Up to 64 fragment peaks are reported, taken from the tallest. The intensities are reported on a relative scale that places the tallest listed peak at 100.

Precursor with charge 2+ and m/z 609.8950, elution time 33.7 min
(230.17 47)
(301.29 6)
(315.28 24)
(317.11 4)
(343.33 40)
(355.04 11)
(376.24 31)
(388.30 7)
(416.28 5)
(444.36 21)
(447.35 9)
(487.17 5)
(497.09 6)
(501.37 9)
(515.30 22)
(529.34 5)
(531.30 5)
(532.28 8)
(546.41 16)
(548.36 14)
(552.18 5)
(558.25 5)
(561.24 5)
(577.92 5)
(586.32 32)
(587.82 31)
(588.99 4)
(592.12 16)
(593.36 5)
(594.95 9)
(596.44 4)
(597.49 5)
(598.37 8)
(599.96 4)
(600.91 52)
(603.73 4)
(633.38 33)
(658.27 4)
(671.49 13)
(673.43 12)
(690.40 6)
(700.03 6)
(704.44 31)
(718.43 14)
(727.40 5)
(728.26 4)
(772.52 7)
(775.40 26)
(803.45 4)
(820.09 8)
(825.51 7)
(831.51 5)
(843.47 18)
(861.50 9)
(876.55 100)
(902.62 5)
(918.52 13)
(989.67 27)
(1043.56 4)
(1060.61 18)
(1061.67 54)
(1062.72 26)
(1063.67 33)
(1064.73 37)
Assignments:
376.24: y(1) +K(tmt)
546.41: y(2) +K(ac)
633.38: y(3) +S
704.44: y(4) +A
775.40: y(5) +A
388.30: y(5)^2
876.55: y(6) +T
343.33: b(1) +(tmt)-I
444.36: b(2) +T
515.30: b(3) +A
586.32: b(4) +A
673.43: b(5) +S
843.47: b(6) +K(ac)
529.34: y(2)-NH3
825.51: b(6)-H2O
315.28: a(1)
416.28: a(2)
600.91: precursor-H2O^2
Proposed peptide: (tmt)-ITAASK(ac)K(tmt)
How sure: firm, 99%
Calculated mass: 1217.7749 Da
Precursor error: +0.4 ppm
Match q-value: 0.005
Source protein: Large ribosomal subunit protein eL14 (RPL14, P50914)
Taxon: Homo sapiens
Observed mass: 1217.775 Da

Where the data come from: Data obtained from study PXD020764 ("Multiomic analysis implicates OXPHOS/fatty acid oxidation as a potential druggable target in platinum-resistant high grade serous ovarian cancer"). The sample under study is from Homo sapiens. The sample: material: cells; health: high grade serous ovarian cancer; extract: acetyl-lysine peptide enrichment (acetylome); multiplexed conditions: cell line pairs (platinum-sensitive and resistant), carboplatin 8 h, 24 h or vehicle, plus bridge channel. Digestion: trypsin. Fragmentation by CID; spectra measured on Orbitrap Fusion. Low-resolution MS/MS; allow 0.5 m/z on fragment masses.